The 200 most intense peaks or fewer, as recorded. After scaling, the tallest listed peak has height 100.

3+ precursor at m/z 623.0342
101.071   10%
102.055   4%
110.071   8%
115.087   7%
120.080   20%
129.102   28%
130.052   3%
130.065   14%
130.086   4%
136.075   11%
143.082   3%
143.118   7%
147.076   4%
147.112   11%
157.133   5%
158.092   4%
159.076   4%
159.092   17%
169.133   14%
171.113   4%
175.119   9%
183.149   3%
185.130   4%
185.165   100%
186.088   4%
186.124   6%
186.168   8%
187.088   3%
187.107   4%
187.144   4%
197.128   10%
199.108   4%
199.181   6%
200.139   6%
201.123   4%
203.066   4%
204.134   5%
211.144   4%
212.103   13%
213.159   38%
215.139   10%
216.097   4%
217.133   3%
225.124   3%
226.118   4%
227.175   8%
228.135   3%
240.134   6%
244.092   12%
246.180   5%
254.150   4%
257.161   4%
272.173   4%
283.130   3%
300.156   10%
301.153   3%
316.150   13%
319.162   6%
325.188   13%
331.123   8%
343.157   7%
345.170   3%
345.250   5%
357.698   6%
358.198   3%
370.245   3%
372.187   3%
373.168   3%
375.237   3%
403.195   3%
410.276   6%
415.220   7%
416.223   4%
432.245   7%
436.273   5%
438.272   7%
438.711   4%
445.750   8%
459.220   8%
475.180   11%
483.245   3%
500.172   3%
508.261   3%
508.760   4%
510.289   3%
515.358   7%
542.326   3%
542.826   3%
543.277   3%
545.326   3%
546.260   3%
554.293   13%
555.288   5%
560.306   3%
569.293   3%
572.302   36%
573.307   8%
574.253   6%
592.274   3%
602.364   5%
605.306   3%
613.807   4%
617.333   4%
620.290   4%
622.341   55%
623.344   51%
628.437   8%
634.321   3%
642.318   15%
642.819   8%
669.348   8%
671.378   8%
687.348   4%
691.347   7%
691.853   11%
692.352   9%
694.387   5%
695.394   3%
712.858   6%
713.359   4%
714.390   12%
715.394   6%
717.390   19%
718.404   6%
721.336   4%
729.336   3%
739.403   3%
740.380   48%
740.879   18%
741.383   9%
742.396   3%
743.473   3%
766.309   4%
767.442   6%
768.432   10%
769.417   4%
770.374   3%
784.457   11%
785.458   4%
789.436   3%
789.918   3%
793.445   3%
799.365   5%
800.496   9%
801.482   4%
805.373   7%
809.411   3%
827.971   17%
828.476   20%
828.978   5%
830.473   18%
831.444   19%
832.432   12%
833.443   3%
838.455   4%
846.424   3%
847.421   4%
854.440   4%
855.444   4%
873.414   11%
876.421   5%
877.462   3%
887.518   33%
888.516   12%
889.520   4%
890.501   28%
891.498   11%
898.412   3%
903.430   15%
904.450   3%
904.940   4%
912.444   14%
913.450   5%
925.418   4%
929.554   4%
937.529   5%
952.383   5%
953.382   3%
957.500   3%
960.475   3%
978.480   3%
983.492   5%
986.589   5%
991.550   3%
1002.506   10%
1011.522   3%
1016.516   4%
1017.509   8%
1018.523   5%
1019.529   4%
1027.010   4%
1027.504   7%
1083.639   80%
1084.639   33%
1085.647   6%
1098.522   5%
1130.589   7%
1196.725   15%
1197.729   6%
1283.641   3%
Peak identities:
147.112: y1
246.180: y2
345.250: y3
515.358: y5
628.437: y6
743.473: y7
800.496: y8
887.518: y9
986.589: y10
1083.639: y11
542.326: y11(2+)
1196.725: y12
827.971: y16(2+)
213.159: b2
415.220: b4
543.277: b5
671.378: b6
784.457: b7
129.102: y1-18
130.086: y1-17
185.165: a2
331.123: internal-SDQ
370.245: internal-QKL
372.187: internal-DQK
459.220: internal-SDQK
569.293: internal-PVSGDL
101.071: Imm-Q
186.168: a2 isotope
542.826: y11(2+) isotope
785.458: b7 isotope
828.476: y16(2+) isotope
828.978: y16(2+) 2nd isotope
888.516: y9 isotope
889.520: y9 2nd isotope
1084.639: y11 isotope
1085.647: y11 2nd isotope
1197.729: y12 isotope
Putative peptide: LVSDQKLPVSGDLGIVVK
ID confidence: 99%
Mods: none
Precursor error: -1.0 ppm
Explained intensity: 31%
Bonds covered: 14 of 17
Observed mass: 1866.081 Da
Order taken from the database: L1-V2, S3-D4, G14-I15
Likely co-fragmented peptide: IPNIPFDDVPVGKDEHDNIVTR (4+, m/z 623.32): y1 175.119, b2 211.144, b3 325.188, y3 375.237, b4 438.272, y5 602.364, y6 717.390, b8 912.444, y8 983.492, y9 1098.522, y11 1283.641

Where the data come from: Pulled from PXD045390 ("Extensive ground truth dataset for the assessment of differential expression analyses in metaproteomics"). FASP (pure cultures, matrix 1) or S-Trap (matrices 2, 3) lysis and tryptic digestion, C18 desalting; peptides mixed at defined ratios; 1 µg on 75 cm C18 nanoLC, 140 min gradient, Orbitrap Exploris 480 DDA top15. The protein sample was treated with trypsin for digestion. The spectra come from Orbitrap Exploris 480, and fragmentation was by HCD.